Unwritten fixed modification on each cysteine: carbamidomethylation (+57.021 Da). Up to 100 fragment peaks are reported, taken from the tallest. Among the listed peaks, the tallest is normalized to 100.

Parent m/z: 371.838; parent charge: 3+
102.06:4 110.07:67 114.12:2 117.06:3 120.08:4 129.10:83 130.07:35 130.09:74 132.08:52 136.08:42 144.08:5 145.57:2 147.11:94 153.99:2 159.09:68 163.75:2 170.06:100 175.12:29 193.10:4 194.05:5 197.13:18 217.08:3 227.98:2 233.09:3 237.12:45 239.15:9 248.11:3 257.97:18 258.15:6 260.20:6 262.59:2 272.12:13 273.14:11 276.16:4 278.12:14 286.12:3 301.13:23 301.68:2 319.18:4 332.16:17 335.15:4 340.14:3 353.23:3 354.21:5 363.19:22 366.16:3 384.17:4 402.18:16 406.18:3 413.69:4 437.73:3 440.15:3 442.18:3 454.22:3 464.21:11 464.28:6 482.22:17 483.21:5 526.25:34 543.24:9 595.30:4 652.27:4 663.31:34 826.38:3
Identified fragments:
147.11  y1 +K
276.16  y2 +E
363.19  y3 +S
526.25  y4 +Y
663.31  y5 +H
332.16  y5++
826.38  y6 +Y
413.69  y6++
464.21  y7++ +T
129.10  y1-H2O
130.09  y1-NH3
258.15  y2-H2O
366.16  prec-NH3+++
217.08  internal SE
273.14  internal YH-CO
301.13  internal YH
402.18  internal TYH
102.06  Imm-E
110.07  Imm-H
136.08  Imm-Y
159.09  Imm-W
Matches:
  WTYHYSEK (prob. 99%)
PTMs: none; Calculated monoisotopic mass: 1112.4927 Da; Cleavages seen: 7 of 7; Protein: L-selectin (SELL, P14151); Measured neutral mass: 1112.492 Da; Order taken from the database: none

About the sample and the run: The analysed material came from Homo sapiens. Development of a rapid single-run LC-MS workflow (plasma proteome profiling) to quantify hundreds of plasma proteomes, including from finger-prick blood, with 20 min gradients. Runs include reproducibility replicates, repeated sampling of individuals over days and times of day, serum from individuals over time, dilution and contamination tests, and pre-fractionated plasma for a deep reference proteome. Fragmentation used: HCD.